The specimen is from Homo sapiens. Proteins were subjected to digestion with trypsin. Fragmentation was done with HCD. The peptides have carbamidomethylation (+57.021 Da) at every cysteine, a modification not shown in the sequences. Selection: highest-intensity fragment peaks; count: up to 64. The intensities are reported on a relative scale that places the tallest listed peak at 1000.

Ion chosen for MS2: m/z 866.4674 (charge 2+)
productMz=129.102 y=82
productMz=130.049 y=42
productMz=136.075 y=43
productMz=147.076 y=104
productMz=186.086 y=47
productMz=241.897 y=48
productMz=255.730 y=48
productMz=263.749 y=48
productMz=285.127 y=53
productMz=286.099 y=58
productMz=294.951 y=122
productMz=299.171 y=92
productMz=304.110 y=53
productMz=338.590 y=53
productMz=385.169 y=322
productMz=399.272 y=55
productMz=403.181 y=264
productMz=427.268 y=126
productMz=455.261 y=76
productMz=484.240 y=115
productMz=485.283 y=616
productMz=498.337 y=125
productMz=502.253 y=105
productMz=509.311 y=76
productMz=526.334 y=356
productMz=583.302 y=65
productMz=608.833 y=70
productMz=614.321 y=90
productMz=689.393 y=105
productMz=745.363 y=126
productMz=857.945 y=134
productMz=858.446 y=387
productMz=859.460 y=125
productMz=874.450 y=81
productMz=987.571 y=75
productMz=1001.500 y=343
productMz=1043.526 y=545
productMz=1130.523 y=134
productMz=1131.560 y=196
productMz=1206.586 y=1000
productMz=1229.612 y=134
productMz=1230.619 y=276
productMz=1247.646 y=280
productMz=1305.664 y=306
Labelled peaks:
- y4, 485.283
- y5, 614.321
- y6, 745.363
- y7, 858.446
- y9, 1043.526
- y10, 1206.586
- y11, 1305.664
- b4, 427.268
- b5, 526.334
- b6, 689.393
- b9, 987.571
- b11, 1247.646
- b5-NH3, 509.311
- b11-H2O, 1229.612
- b11-NH3, 1230.619
- a4, 399.272
- a5, 498.337
- precursor-NH3 2+, 857.945
- GQ internal, 186.086
- GQL internal, 299.171
- imm(Y), 136.075
Putative peptide: KGQLVYGQLMEPVNR
Reliability: 90%
Elemental formula: C76H126N22O22S | Monoisotopic mass: 1730.9138 Da | Share of listed intensity explained: 66% | Cleavages seen: 7 of 14 | Species: Homo sapiens